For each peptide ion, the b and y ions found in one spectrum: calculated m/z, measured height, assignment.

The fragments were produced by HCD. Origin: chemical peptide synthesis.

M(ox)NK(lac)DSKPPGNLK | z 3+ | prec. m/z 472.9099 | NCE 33
147.113: 103 "y1"
216.134: 93 "y4++"
260.197: 31 "y2"
262.086: 57 "b2"
264.661: 24 "y5++"
313.187: 439 "y6++"
374.240: 12 "y3"
377.235: 25 "y7++"
420.751: 44 "y8++"
431.261: 48 "y4"
462.202: 101 "b3"
478.264: 38 "y9++"
528.314: 541 "y5"
577.229: 64 "b4"
578.322: 73 "y10++"
625.367: 999 "y6"
635.344: 50 "y11++"
664.261: 24 "b5"
753.462: 16 "y7"
840.494: 23 "y8"
955.521: 29 "y9"

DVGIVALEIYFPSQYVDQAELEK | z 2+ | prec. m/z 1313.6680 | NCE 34
272.124: 608 "b3"
385.208: 556 "b4"
389.239: 297 "y3"
484.277: 402 "b5"
555.314: 588 "b6"
668.398: 291 "b7"
717.378: 305 "y6"
797.440: 417 "b8"
832.405: 293 "y7"
1406.680: 999 "y12"

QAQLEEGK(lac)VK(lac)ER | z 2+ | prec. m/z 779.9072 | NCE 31
175.119: 999 "y1"
200.103: 679 "b2"
304.162: 156 "y2"
328.162: 375 "b3"
441.246: 16 "b4"
504.278: 447 "y3"
528.272: 46 "b9++"
570.288: 97 "b5"
603.346: 305 "y4"
616.330: 22 "y9++"
699.331: 26 "b6"
803.462: 227 "y5"
860.484: 862 "y6"
956.468: 21 "b8"
989.526: 896 "y7"
1118.569: 904 "y8"
1231.653: 400 "y9"
1359.711: 232 "y10"

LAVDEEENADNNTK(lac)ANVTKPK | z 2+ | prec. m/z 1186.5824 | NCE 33
147.113: 179 "y1"
185.128: 509 "b2"
244.166: 999 "y2"
372.261: 360 "y3"
473.308: 279 "y4"
572.377: 214 "y5"
686.420: 244 "y6"
757.457: 466 "y7"
971.432: 165 "b9"
1286.706: 287 "y11"
1401.733: 336 "y12"
1472.770: 332 "y13"

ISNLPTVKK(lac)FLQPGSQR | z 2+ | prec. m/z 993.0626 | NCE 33
175.119: 311 "y1"
447.231: 112 "y4"
544.284: 999 "y5"
672.342: 218 "y6"
785.426: 235 "y7"
932.495: 402 "y8"
1132.611: 234 "y9"

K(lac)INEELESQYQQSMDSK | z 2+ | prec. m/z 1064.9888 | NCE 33
147.113: 483 "y1"
234.145: 826 "y2"
314.207: 688 "b2"
349.172: 397 "y3"
428.250: 905 "b3"
480.212: 386 "y4"
567.244: 999 "y5"
695.303: 536 "y6"

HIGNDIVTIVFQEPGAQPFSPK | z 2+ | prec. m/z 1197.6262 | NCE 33
147.113: 436 "y1"
244.166: 553 "y2"
251.150: 799 "b2"
537.242: 366 "b5"
575.319: 999 "y5"
749.394: 280 "b7"
928.489: 990 "y9"
929.509: 504 "y17++"
1332.658: 405 "y12"

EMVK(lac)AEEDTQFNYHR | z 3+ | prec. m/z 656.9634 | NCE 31
175.119: 927 "y1"
261.090: 711 "b2"
295.146: 131 "y4++"
312.178: 653 "y2"
316.160: 49 "b5++"
360.159: 132 "b3"
368.680: 142 "y5++"
380.681: 19 "b6++"
475.241: 412 "y3"
483.233: 405 "y7++"
560.275: 75 "b4"
589.284: 664 "y4"
605.268: 292 "y9++"
631.312: 48 "b5"
669.789: 188 "y10++"
705.308: 709 "y11++"
736.353: 999 "y5"
760.355: 29 "b6"
805.366: 715 "y12++"
854.900: 100 "y13++"
864.411: 466 "y6"
920.420: 35 "y14++"
965.459: 424 "y7"
1004.424: 22 "b8"
1080.486: 372 "y8"
1209.528: 256 "y9"
1338.571: 205 "y10"
1409.608: 234 "y11"